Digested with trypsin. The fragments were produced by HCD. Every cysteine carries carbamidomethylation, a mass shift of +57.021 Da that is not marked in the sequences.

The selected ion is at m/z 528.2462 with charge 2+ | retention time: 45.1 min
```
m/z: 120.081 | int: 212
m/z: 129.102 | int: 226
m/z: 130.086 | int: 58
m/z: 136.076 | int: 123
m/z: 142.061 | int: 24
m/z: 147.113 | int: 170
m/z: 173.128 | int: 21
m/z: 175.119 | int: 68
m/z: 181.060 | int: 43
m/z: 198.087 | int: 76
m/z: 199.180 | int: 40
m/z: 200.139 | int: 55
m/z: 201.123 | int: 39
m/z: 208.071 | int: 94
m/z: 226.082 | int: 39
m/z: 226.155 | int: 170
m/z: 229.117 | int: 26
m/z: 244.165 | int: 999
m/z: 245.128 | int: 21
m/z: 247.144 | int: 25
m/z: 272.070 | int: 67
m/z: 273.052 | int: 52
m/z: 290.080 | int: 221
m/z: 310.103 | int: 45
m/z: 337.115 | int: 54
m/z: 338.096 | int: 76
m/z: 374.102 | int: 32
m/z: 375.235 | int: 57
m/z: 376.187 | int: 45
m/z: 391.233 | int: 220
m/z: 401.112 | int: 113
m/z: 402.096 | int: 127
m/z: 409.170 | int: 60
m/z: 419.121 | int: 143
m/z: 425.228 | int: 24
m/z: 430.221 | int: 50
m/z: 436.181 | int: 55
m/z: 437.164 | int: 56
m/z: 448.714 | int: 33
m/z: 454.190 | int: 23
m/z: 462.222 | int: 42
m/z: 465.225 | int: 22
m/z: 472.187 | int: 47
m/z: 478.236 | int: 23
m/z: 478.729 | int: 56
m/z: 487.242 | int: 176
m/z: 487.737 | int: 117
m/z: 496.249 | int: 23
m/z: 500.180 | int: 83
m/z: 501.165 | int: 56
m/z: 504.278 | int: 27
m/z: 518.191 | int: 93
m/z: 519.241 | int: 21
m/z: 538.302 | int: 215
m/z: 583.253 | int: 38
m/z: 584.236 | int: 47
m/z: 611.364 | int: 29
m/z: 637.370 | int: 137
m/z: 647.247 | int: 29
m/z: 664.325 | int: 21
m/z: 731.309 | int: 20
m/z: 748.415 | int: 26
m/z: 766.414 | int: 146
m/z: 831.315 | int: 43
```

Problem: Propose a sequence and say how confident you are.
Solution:
1. [Carbamyl]-N[Deamidated]MEVFFPK, probability 99%

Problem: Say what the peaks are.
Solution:
244.17 → y2
129.10 → y1-H2O
290.08 → b2
391.23 → y3
538.30 → y4
120.08 → imm. F
147.11 → y1
226.16 → y2-H2O
766.41 → y6
419.12 → b3
637.37 → y5
402.10 → b3-NH3
401.11 → b3-H2O
518.19 → b4
500.18 → b4-H2O
272.07 → b2-H2O
130.09 → y1-NH3
501.17 → b4-NH3
273.05 → b2-NH3
376.19 → int EVF
201.12 → int EV-CO
647.25 → b5-H2O
229.12 → int EV
247.14 → int VF
245.13 → int FP
519.24 → parent-H2O(2+)

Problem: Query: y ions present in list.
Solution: y1, y2, y3, y4, y5 and y6.